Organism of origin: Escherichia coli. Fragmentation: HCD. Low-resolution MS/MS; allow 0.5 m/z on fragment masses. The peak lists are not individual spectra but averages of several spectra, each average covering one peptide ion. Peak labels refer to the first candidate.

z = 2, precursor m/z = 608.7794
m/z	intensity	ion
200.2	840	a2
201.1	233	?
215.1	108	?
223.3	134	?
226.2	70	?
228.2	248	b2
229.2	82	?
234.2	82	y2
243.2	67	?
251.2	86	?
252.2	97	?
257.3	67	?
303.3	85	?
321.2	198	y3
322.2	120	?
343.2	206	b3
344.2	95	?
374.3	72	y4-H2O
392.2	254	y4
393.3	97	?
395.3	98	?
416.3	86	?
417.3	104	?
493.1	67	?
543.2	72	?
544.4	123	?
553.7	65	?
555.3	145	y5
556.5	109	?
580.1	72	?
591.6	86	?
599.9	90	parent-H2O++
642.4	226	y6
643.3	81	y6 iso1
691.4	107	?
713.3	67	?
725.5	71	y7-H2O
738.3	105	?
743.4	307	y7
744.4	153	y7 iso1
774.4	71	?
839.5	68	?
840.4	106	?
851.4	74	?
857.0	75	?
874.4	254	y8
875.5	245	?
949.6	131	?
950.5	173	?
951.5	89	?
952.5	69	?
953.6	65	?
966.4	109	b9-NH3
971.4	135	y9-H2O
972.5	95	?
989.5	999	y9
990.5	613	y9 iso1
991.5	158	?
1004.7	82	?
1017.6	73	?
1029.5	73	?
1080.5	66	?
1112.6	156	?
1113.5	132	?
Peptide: NIN[+0.9840]MTSYASSK
Confidence: 98%
Elemental formula: C50H81N13O20S | Calculated mass: 1215.5442 Da | Species: Escherichia coli | Order not shown by the fragments: N1-I2, S10-K11